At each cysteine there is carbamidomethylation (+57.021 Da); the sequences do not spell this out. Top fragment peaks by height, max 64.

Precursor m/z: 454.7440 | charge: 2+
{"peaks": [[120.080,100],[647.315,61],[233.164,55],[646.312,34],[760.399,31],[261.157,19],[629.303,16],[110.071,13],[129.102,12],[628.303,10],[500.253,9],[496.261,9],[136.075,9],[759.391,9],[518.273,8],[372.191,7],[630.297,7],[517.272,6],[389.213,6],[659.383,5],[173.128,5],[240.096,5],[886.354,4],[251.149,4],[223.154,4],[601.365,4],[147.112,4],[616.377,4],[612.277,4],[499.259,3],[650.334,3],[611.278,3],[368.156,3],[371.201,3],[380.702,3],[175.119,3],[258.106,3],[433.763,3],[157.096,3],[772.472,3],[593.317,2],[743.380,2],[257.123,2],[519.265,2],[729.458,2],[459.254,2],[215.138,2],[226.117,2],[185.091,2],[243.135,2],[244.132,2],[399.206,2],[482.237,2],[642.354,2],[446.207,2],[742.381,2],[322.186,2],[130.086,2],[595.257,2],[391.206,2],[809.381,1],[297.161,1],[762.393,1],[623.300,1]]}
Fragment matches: 147.112 -> y1, 601.365 -> y5, 129.102 -> y1-H2O, 130.086 -> y1-NH3, 243.135 -> y4-NH3++, 136.075 -> Imm-Y
Best match: SGYVQQVK (30%)
Precursor neutral mass: 907.473 Da

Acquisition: The specimen is from Homo sapiens. Recorded for this sample: material: colon biopsy tissue; clinical group: severe ulcerative colitis; treatment: none (no infliximab history). Digestion protease: trypsin. Peptides were fragmented with HCD and the spectra were recorded on Orbitrap Exploris 480.